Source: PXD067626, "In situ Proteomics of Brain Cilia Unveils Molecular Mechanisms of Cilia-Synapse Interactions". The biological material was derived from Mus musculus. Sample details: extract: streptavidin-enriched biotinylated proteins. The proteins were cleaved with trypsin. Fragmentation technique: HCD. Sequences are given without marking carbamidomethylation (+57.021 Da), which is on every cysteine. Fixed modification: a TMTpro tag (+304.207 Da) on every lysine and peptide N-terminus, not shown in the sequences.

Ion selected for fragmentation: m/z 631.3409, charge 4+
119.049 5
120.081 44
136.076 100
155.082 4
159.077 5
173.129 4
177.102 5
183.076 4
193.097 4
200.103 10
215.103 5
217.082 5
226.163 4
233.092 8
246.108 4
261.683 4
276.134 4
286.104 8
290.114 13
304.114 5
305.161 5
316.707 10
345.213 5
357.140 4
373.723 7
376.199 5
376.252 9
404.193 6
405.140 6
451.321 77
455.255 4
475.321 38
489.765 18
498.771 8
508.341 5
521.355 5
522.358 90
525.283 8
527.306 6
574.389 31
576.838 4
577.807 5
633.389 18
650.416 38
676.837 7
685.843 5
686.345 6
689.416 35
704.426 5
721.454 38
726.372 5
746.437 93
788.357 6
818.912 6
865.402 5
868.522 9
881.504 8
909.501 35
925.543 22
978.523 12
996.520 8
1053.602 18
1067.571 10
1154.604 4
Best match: AVVN(deam)GYSASDTVGAGFAQAK
Confidence: firm, 99%
Mods: deamidation on N4 | Calculated monoisotopic mass: 2521.3310 Da | Share of listed intensity explained: 81% | Precursor neutral mass: 2521.334 Da
Fragment matches: 120.081 is imm(F), 136.076 is imm(Y), 159.077 is SA internal, 200.103 is AQ internal, 215.103 is VN(deam) internal, 217.082 is DT internal, 226.163 is y(1) 2+, 246.108 is SAS internal, 261.683 is y(2) 2+, 276.134 is AGF internal, 286.104 is SDT-H2O internal, 304.114 is SDT internal, 376.252 is b(1), 404.193 is GFAQ internal, 451.321 is y(1), 475.321 is b(2), 522.358 is y(2), 527.306 is y(8) 2+, 574.389 is b(3), 576.838 is y(9) 2+, 633.389 is y(3)-NH3, 650.416 is y(3), 689.416 is b(4), 704.426 is y(4)-NH3, 721.454 is y(4), 746.437 is b(5), 868.522 is y(5), 881.504 is a(6), 909.501 is b(6), 925.543 is y(6), 978.523 is b(7)-H2O, 1053.602 is y(8), 1067.571 is b(8), 1154.604 is b(9)